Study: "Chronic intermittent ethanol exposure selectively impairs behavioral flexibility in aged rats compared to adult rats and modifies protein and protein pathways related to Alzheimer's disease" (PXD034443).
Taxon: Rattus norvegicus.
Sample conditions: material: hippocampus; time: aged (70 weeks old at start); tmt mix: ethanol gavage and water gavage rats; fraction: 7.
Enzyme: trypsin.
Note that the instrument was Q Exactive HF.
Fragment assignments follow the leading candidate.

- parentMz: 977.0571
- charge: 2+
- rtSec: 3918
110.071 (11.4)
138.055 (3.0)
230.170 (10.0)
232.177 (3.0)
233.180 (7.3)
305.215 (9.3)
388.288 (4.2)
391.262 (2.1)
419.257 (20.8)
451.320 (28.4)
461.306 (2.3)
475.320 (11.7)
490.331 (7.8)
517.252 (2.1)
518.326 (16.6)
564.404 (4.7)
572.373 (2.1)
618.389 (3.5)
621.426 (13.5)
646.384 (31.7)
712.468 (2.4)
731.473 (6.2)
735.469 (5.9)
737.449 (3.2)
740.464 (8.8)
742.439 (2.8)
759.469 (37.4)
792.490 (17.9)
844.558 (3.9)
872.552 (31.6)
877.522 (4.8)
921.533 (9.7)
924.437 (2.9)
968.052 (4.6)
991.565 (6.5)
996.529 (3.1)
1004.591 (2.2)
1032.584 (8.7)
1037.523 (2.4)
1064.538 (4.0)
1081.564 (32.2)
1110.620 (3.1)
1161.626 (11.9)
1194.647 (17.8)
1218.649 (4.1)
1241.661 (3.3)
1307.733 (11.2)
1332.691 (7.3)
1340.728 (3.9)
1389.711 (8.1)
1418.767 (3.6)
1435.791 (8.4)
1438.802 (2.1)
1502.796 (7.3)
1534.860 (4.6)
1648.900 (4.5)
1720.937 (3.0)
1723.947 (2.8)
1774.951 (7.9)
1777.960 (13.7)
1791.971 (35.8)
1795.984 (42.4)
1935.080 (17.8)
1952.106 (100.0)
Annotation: y1 +K[TMTpro] (451.320) | y2 +L (564.404) | y3 +G (621.426) | y4 +N (735.469) | y5 +G (792.490) | y6 +E (921.533) | y7 +C[Carbamidomethyl] (1081.564) | y8 +I (1194.647) | y9 +L (1307.733) | y10 +Q (1435.791) | y11 +V (1534.860) | b1 +[TMTpro]-N (419.257) | b2 +V (518.326) | b3 +Q (646.384) | b4 +L (759.469) | b5 +I (872.552) | b6 +C[Carbamidomethyl] (1032.584) | b7 +E (1161.626) | b8 +G (1218.649) | b9 +N (1332.691) | b10 +G (1389.711) | b11 +L (1502.796) | y7-NH3 (1064.538) | y10-NH3 (1418.767) | b4-NH3 (742.439) | a1 (391.262) | a2 (490.331) | a3 (618.389) | a4 (731.473) | a5 (844.558) | a6 (1004.591) | p-H2O(2+) (968.052) | whole tag (305.215)
Best match: [TMTpro]-NVQLIC[Carbamidomethyl]EGNGLK[TMTpro]
Certainty: near certain
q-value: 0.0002 | Residues whose order the peaks leave open: none